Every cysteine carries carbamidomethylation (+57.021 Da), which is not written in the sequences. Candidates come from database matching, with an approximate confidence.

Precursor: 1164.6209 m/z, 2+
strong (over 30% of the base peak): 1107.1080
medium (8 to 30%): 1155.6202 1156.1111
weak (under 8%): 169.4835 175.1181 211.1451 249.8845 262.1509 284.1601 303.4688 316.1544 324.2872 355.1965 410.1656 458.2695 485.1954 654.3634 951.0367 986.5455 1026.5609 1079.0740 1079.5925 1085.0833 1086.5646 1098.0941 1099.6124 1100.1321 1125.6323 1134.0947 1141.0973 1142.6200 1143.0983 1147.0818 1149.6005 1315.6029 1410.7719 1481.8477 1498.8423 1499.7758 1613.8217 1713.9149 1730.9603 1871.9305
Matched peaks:
175.1181 y1 +R
262.1509 y2 +S
458.2695 y4 +PV
1498.8423 y15
1730.9603 y17 +TM
951.0367 y19(2+) +GI
986.5455 y20(2+) +A
1107.1080 y23(2+) +GPS
485.1954 b6
654.3634 y6-17
1026.5609 y10-17
1125.6323 y11-17
1410.7719 y14-17
1481.8477 y15-17
1713.9149 y17-17
1098.0941 y23-18(2+)
410.1656 b5-18
1155.6202 precursor-18(2+)
1156.1111 precursor-17(2+)
284.1601 PVS internal
Proposed peptide: DGPSAGITMATALVSALTGRPVSR, 0.90
Mods: none
Elemental formula: C98H170N30O33S
Calculated mass: 2327.2267 Da
Precursor mass error: +0.2 ppm
Explained intensity: 79%
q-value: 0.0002

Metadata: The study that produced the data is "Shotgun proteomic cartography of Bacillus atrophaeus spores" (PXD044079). The sample was prepared from Bacillus atrophaeus ATCC 9372. Shotgun proteomics was used to catalogue the proteome of Bacillus atrophaeus spores, a biological indicator used to test decontamination procedures. Four spore protein samples were analysed. The sample: strain: ATCC 9372; material: spores; extract: SDS-PAGE single band, trypsin digest. The digesting enzyme was trypsin. The instrument used was Q Exactive HF.